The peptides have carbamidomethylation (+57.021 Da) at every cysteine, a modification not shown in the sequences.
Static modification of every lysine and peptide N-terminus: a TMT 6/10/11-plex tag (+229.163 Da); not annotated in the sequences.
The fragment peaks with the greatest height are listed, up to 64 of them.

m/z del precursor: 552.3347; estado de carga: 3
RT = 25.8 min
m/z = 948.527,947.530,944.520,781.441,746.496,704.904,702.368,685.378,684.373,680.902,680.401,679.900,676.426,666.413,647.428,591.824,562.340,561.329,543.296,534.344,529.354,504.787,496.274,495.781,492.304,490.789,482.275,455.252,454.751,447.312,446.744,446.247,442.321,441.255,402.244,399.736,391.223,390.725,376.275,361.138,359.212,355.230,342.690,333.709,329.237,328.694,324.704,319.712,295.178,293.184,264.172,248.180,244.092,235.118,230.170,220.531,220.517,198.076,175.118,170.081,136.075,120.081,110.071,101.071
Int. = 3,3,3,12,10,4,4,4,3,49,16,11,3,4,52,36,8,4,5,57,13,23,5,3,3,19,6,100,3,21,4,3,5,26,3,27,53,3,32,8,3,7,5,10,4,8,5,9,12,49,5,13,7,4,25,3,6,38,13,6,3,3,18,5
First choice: VISHDQVLSAK
Reliability: very strong
Modifications: only the fixed ones | Molecular formula: C68[13C]8H129N17[15N]2O21 | Calculated monoisotopic mass: 1653.9820 Da | Error: +0.2 ppm | Intensity explained: 52% | Cleavages seen: 10 of 10 | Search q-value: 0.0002 | Protein: HDOD domain-containing protein (DQK91_12925, A0A6P1ZIU6) | Residues: 45-55 | Taxon: Oceanidesulfovibrio marinus | Neutral mass: 1653.982 Da | Order not shown by the fragments: none
Peak assignments:
Imm-Q	101.071
Imm-H	110.071
cleaved tag	230.170
internal-DQ	244.092
b4-18^2+	324.704
b1	329.237
b4^2+	333.709
y1	376.275
b5^2+	391.223
b2	442.321
b6-18^2+	446.247
y2	447.312
b6^2+	455.252
b7-18^2+	495.781
b7-17^2+	496.274
b7^2+	504.787
b3	529.354
y3	534.344
b8^2+	561.329
y4	647.428
b4	666.413
y5	746.496
b5	781.441

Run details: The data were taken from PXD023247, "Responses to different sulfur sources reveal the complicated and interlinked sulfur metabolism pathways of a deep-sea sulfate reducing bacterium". The sample material stems from Oceanidesulfovibrio marinus. Recorded for this sample: run type: fraction series; strain: CS1; material: cells. The sample was digested using trypsin. Data were collected with HCD fragmentation on Q Exactive Plus.